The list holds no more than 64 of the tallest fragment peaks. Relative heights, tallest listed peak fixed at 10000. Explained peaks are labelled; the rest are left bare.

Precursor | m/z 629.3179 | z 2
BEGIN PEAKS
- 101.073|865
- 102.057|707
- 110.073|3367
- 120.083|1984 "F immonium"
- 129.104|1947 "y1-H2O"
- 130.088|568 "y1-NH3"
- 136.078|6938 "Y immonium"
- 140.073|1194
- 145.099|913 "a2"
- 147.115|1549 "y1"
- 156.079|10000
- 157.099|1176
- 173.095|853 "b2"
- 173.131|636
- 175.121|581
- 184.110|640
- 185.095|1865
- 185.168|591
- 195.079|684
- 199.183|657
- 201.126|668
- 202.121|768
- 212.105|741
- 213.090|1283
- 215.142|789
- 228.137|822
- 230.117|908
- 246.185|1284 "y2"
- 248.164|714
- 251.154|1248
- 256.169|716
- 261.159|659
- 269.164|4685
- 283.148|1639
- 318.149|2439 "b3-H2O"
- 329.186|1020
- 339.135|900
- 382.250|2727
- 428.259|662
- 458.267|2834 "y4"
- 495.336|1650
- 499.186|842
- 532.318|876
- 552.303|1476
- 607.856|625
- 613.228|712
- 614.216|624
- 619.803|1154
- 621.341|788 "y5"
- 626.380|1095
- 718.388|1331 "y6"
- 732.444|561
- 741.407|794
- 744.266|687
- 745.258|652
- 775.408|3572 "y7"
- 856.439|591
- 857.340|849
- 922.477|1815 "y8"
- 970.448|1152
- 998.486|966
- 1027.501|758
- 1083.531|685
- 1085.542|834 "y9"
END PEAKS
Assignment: ATYFGPYPDVK
Probability correct: 0.99
Alternative assignments: none
Modifications: none
Calculated monoisotopic mass: 1256.6077 Da
Intensity explained: 33%
Organism: Carnobacterium maltaromaticum
Measured neutral mass: 1256.621 Da

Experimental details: Sample details: material: bacterial cells; medium: meat simulation medium; time: exponential growth phase. Protease used: trypsin. For these measurements the instrument was Q Exactive HF-X and fragmentation was done by HCD.